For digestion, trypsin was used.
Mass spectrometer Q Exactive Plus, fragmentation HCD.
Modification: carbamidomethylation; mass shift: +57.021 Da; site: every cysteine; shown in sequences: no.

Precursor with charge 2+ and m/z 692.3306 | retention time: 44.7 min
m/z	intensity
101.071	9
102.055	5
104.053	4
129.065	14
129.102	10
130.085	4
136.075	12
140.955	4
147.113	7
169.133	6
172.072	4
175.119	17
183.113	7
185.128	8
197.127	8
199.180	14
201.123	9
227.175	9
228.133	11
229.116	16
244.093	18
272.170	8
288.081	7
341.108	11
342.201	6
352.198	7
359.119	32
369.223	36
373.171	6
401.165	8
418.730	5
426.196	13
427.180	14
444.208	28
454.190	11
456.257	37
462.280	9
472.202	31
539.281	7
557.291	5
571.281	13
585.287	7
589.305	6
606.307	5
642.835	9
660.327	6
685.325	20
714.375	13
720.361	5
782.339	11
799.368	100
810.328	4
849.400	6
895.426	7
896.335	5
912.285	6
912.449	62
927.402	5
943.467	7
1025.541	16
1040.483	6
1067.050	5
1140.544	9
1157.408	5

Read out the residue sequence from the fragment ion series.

The neutral mass is 1382.647 Da for the 2+ precursor at m/z 692.3306.

y fragments, read from the C-terminus, starting with one water and one proton (19.018):
y1 175.119: +156.101 = R
y2 272.170: +97.051 = P
y3 369.223: +97.053 = P
y4 456.257: +87.034 = S
y5 571.281: +115.024 = D
y6 685.325: +114.044 = N
y7 799.368: +114.043 = N
y8 912.449: +113.081 = L/I
y9 1025.541: +113.092 = L/I
End of the y ladder to MH+: 358.11 = an unassigned stretch

b series, reading in from the N-terminus, initial value a proton (1.007):
b 129.065: +128.058 = perhaps Q, or A + G (order unknown)
b 244.093: +115.028 = D
b 359.119: +115.026 = D
b 472.202: +113.083 = L/I
b 585.287: +113.085 = L/I

The steps fix (128.058 Da)DDLLNNDSPPR, where a mass stands for residues that they leave open. Any L could be I.

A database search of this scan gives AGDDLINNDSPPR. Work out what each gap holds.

The gap of 128.058 is AG, calculated 128.059.
Calculated mass 1382.643 Da; observed 1382.647 Da.

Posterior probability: 99%
Marked peaks: 799.368: y7+; 912.449: y8+; 456.257: y4+; 369.223: y3+; 359.119: b4+; 472.202: b5+; 444.208: a5+; 685.325: y6+; 244.093: b3+; 175.119: y1+; 1025.541: y9+; 229.116: internal DL; 129.065: b2+; 199.180: internal LI-CO; 571.281: y5+; 454.190: b5-H2O+; 341.108: b4-H2O+; 782.339: y7-NH3+; 228.133: internal IN; 227.175: internal LI; 201.123: internal DL-CO; 101.071: a2+; 401.165: internal GDDL; 272.170: y2+; 895.426: y8-NH3+; 585.287: b6+; 352.198: y3-NH3+; 288.081: internal GDD; 342.201: internal DLI; 557.291: a6+